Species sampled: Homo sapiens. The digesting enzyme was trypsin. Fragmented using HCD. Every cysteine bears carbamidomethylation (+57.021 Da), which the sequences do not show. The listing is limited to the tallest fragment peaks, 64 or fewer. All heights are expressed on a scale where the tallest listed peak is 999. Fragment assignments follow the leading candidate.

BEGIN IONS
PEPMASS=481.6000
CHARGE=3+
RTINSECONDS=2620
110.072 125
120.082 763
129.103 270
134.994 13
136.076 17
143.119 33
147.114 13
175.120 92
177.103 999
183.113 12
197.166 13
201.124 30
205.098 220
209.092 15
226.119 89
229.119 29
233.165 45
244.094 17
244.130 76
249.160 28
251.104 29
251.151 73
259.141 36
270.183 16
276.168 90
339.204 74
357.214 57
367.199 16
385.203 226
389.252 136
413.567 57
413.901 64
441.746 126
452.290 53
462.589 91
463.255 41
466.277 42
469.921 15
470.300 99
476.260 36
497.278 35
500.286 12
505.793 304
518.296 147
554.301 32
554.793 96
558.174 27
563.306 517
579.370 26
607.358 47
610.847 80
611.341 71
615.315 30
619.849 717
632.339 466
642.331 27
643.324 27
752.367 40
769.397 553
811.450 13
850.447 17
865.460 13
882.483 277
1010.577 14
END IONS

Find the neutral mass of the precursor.
In daltons, 1441.778, from (m/z − 1.00728) × 3.

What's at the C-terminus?
It is arginine (R).

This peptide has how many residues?
12 residues in total.

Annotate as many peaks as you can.
Imm-H 110.072, Imm-F 120.082, y1 175.120, a2 177.103, internal-LD-CO 201.124, b2 205.098, internal-LD 229.119, internal-NE 244.094, internal-DK 244.130, internal-LH 251.151, y2-NH3 259.141, y2 276.168, internal-LDK 357.214, y6 2+ 385.203, y3 389.252, y10 3+ 413.567, y10 3+ iso1 413.901, y7 2+ 441.746, y11 3+ 462.589, internal-LDKL 470.300, y8-NH3 2+ 497.278, y4-H2O 500.286, y8 2+ 505.793, y4 518.296, y9-H2O 2+ 554.301, y9-NH3 2+ 554.793, y9 2+ 563.306, y10-H2O 2+ 610.847, y10-NH3 2+ 611.341, y5-NH3 615.315, y10 2+ 619.849, y5 632.339, y6-NH3 752.367, y6 769.397, b7 811.450, y7-NH3 865.460, y7 882.483, y8 1010.577

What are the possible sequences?
GFLDKLHNEITR
Estimated confidence: secure